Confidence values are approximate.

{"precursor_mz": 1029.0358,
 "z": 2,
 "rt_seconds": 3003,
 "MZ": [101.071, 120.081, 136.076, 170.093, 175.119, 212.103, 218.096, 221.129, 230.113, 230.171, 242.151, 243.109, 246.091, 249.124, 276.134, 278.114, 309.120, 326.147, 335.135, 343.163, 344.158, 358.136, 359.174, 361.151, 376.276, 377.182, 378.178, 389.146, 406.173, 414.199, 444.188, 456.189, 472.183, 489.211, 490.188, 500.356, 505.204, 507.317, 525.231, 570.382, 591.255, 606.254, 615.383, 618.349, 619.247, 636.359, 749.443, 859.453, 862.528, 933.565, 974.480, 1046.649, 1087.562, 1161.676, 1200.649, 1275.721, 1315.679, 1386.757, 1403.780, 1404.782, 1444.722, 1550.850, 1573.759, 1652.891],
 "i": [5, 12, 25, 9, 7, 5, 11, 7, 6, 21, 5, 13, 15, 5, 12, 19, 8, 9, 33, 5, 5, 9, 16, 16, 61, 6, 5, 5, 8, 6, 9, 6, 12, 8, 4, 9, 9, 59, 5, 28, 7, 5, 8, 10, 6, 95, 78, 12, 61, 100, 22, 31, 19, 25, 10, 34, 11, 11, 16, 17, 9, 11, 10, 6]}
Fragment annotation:
* 101.071 = Imm-Q
* 120.081 = Imm-F
* 136.076 = Imm-Y
* 212.103 = GAT-18 internal
* 221.129 = TF-28 internal
* 230.113 = GAT internal
* 230.171 = intact tag
* 243.109 = QN internal
* 249.124 = TF internal
* 276.134 = FQ internal
* 278.114 = b2
* 335.135 = b3
* 343.163 = NDI internal
* 344.158 = NGAT internal
* 358.136 = QND internal
* 359.174 = TFQ-18 internal
* 376.276 = y1
* 377.182 = TFQ internal
* 378.178 = a4
* 389.146 = b4-17
* 406.173 = b4
* 414.199 = NDIA internal
* 489.211 = b5-18
* 490.188 = b5-17
* 505.204 = FQND internal
* 507.317 = y2
* 618.349 = y3-18
* 636.359 = y3
* 749.443 = y4
* 862.528 = y5
* 933.565 = y6
* 1046.649 = y7
* 1161.676 = y8
* 1275.721 = y9
* 1386.757 = y10-17
* 1403.780 = y10
* 1404.782 = y10 iso1
* 1550.850 = y11
Hits:
* YNGATFQNDIALIEMK[TMT6plex] (confidence 0.99)
Mods: a TMT 6/10/11-plex tag on K16
Formula: C89[13C]4H146N21[15N]O28S
Error: +3.3 ppm
Share of listed intensity explained: 76%
Backbone bonds with an ion: 14 of 15
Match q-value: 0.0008
Taxon: Mus musculus
Precursor neutral mass: 2056.057 Da
Residues whose order the peaks leave open: Y1-N2

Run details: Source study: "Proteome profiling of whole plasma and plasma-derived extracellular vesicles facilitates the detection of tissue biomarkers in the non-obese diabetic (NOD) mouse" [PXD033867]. The material is from Mus musculus. Recorded for this sample: strain: NOD; fraction: HiRIEF fraction 02. The digesting enzyme was trypsin. MS instrument: Q Exactive HF | fragmentation: HCD.